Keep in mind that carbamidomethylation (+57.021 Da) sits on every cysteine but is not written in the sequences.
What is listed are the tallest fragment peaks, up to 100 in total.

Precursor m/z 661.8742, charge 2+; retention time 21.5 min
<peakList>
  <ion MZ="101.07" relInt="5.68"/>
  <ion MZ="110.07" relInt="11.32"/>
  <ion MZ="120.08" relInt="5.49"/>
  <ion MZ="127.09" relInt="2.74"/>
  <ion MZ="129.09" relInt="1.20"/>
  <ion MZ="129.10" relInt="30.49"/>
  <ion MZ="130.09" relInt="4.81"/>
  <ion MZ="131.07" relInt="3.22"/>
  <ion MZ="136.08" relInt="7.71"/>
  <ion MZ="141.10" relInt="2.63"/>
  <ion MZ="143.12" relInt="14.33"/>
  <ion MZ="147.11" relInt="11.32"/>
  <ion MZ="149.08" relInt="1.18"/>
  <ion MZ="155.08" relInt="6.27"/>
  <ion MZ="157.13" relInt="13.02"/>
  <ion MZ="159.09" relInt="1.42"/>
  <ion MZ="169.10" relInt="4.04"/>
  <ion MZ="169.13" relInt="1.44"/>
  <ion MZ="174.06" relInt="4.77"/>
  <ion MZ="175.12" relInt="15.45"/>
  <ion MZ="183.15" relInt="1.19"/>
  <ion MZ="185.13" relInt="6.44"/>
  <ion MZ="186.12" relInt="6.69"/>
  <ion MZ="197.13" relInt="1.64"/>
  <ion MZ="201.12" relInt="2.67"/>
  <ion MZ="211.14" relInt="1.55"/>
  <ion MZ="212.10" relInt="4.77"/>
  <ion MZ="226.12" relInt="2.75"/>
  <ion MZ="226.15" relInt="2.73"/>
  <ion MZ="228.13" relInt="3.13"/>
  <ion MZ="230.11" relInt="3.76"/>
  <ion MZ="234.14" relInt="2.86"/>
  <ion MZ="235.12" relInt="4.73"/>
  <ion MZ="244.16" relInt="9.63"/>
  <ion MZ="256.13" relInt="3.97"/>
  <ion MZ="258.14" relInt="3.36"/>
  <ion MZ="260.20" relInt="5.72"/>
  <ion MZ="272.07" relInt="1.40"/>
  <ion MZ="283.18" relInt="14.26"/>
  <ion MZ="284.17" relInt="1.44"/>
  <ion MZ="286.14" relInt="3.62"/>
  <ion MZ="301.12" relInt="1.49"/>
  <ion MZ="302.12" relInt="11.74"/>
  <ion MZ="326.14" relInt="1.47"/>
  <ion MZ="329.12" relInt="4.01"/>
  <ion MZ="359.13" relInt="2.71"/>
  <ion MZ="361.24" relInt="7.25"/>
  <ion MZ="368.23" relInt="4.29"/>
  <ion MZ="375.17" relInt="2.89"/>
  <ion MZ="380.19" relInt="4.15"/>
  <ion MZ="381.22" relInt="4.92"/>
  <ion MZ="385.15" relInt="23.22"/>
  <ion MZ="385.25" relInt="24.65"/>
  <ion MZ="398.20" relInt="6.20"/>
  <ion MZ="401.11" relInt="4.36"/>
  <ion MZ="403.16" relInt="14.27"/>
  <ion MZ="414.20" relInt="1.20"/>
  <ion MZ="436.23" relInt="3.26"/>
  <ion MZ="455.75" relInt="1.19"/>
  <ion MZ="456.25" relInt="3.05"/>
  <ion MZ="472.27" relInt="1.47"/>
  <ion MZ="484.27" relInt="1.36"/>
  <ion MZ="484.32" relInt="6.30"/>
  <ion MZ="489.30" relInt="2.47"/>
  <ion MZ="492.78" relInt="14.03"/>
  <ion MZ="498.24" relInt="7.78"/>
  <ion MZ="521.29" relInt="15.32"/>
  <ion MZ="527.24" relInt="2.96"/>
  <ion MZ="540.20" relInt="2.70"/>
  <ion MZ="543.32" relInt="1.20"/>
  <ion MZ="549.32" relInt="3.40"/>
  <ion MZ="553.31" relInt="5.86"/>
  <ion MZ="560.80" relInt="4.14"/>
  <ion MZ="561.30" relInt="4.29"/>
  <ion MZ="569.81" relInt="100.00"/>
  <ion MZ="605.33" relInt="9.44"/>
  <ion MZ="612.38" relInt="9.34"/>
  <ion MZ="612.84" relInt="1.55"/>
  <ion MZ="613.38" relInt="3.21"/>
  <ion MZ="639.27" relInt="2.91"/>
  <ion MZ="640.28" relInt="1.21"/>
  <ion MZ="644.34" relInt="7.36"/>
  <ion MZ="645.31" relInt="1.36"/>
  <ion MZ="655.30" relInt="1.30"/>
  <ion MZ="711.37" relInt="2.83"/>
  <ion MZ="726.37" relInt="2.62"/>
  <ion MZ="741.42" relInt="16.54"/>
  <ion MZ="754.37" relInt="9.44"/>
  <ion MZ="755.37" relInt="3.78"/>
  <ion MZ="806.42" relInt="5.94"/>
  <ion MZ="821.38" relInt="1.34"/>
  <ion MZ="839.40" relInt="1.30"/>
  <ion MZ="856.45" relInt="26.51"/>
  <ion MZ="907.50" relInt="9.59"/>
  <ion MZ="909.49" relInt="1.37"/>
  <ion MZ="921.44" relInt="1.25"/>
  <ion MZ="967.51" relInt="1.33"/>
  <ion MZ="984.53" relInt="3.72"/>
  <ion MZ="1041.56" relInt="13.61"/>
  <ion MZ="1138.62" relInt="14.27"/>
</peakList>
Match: LAPGKDEQVPIR, almost certain
Elemental formula: C58H99N17O18
Calculated mass: 1321.7354 Da
Share of listed intensity explained: 53%
Residues the ladder does not order: P10-I11
Annotated peaks: 101.07 is imm. Q, 127.09 is int. PG-CO, 141.10 is int. AP-CO, 155.08 is int. PG, 157.13 is a2, 169.10 is int. AP, 169.13 is int. VP-CO, 175.12 is y1, 183.15 is int. PI-CO, 185.13 is b2, 186.12 is int. GK, 197.13 is int. VP, 211.14 is int. PI, 226.12 is int. APG, 228.13 is int. QV, 283.18 is int. PGK, 368.23 is y3-NH3, 385.25 is y3, 398.20 is int. PGKD, 484.32 is y4, 492.78 is y8 2+, 521.29 is y9 2+, 527.24 is int. PGKDE, 560.80 is y10-H2O 2+, 561.30 is y10-NH3 2+, 569.81 is y10 2+, 605.33 is y11 2+, 612.38 is y5, 655.30 is int. PGKDEQ, 711.37 is b7, 741.42 is y6, 856.45 is y7, 1041.56 is y9, 1138.62 is y10

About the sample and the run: The biological material was derived from Homo sapiens. The sample: run type: fraction series; strain: MHCC97H; material: cells; health: hepatocellular carcinoma; method: Q Exactive, data-dependent LC-MS/MS. The fragments were produced by HCD.